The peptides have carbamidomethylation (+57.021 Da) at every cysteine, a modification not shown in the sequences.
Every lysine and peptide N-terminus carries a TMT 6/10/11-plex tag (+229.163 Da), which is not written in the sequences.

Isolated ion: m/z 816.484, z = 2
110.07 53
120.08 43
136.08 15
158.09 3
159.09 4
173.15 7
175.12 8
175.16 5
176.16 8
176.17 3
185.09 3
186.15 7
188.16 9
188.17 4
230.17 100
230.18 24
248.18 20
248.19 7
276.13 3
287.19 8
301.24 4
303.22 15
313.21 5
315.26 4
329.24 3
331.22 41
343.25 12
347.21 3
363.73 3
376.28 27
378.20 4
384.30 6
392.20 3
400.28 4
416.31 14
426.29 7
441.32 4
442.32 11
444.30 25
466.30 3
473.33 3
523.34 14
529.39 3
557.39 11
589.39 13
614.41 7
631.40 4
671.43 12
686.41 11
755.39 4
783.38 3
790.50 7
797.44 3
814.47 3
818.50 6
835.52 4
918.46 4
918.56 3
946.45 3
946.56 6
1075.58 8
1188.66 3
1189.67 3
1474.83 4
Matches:
#1 TILGGFQYFK | 99%
Formula: C74[13C]8H124N14[15N]2O18
Intensity explained: 58%
Organism: Homo sapiens
Residues the ladder does not order: none
Explained peaks: intact tag (230.17), imm(F) (120.08), b1 (331.22), y1 (376.28), b2 (444.30), a1 (303.22), imm(Y) (136.08), a2 (416.31), y2 (523.34), b5 (671.43), b3 (557.39), y3 (686.41), y7 (1075.58), b2-H2O (426.29), a6 (790.50), b4 (614.41), b7 (946.56), b6 (818.50), y4 (814.47), int(FQ) (276.13), a7 (918.56), a3 (529.39), y8 iso1 (1189.67), y8 (1188.66), y4-NH3 (797.44)

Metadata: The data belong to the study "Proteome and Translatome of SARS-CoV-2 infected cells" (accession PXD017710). The sample originates from Homo sapiens. The protease used was trypsin. Acquisition details: instrument Q Exactive HF, fragmentation HCD.